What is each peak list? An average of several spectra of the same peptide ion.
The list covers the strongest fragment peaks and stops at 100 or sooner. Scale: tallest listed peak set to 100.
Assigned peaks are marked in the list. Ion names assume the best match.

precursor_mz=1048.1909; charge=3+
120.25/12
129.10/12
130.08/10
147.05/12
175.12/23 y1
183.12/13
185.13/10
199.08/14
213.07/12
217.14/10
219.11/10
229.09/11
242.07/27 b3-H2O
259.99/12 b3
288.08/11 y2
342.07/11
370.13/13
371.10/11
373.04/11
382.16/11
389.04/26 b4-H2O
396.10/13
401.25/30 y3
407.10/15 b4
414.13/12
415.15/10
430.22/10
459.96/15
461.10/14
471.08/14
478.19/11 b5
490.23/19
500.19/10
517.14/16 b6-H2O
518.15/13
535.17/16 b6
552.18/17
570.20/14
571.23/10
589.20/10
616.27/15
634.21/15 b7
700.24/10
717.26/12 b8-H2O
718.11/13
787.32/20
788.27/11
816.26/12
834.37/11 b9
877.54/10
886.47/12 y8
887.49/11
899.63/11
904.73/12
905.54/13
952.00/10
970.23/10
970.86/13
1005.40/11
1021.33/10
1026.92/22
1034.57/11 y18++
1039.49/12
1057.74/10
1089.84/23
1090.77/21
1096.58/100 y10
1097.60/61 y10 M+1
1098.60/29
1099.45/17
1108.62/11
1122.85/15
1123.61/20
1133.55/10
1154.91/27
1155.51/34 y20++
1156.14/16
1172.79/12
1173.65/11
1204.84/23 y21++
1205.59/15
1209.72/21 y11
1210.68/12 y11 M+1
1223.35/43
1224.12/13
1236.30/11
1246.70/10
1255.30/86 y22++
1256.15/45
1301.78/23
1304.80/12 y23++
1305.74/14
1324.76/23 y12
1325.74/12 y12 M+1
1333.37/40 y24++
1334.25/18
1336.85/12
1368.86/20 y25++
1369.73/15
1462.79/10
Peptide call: DGSM(ox)AGVTVLQQMAM(ox)EHDIPIVSIADLIR 75% or DGSM(ox)AGVTVLQQM(ox)AMEHDIPIVSIADLIR 20%

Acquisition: Organism(s): Zea mays. Spectra were acquired by HCD fragmentation. Fragment m/z values are accurate only to about 0.5.